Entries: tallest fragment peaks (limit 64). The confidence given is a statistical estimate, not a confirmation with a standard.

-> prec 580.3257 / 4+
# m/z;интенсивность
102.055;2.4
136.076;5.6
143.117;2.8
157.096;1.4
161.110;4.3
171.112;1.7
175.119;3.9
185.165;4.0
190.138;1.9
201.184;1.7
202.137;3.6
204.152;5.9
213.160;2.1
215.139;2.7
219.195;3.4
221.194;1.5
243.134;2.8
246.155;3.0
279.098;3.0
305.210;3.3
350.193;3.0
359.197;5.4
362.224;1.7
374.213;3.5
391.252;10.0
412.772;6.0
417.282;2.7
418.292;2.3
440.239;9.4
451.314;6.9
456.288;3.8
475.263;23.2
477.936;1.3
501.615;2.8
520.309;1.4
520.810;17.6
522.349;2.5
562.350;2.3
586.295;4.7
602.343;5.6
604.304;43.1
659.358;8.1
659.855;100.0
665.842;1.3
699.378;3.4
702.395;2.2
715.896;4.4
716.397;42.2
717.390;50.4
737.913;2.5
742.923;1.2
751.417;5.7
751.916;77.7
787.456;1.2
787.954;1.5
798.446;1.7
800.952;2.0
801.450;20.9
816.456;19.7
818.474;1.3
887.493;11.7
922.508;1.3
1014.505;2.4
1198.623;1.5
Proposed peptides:
* [iTRAQ8plex]-SK[iTRAQ8plex]SEYDIAVIETQAR, 99%
PTMs: an iTRAQ 8-plex tag on the N-terminus and an iTRAQ 8-plex tag on K2
Elemental formula: C87[13C]14H168N26[15N]2O33
Theoretical neutral mass: 2317.2739 Da
Mass error: -0.1 ppm
Intensity explained: 83%
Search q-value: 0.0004
Protein's organism: Phaeodactylum tricornutum
Measured neutral mass: 2317.274 Da
Residues whose order the peaks leave open: S1-K2
Fragment ions: {"102.055": "Imm-E", "136.076": "Imm-Y", "143.117": "internal AV-CO", "171.112": "internal AV", "175.119": "y1+", "185.165": "internal VI-CO", "213.160": "internal VI", "215.139": "internal IE-CO", "243.134": "internal IE", "246.155": "y2+", "279.098": "internal YD", "305.210": "intact tag", "350.193": "y6-H2O++", "359.197": "y6++", "374.213": "y3+", "412.772": "b2++", "456.288": "b3++", "475.263": "y4+", "520.810": "b4++", "586.295": "y5-H2O+", "602.343": "b5++", "604.304": "y5+", "659.855": "b6++", "699.378": "y6-H2O+", "716.397": "b7++", "717.390": "y6+", "742.923": "b8-H2O++", "751.916": "b8++", "798.446": "y7-H2O+", "801.450": "b9++", "816.456": "y7+", "887.493": "y8+", "922.508": "b11++"}

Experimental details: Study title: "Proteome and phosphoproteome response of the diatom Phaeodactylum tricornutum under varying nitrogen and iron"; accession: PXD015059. This sample is of Phaeodactylum tricornutum origin. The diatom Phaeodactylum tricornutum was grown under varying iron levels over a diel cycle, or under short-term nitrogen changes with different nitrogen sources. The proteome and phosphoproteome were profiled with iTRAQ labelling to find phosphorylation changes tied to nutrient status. The sample: material: cells. The digest was prepared with trypsin. Spectra from LTQ Orbitrap Velos.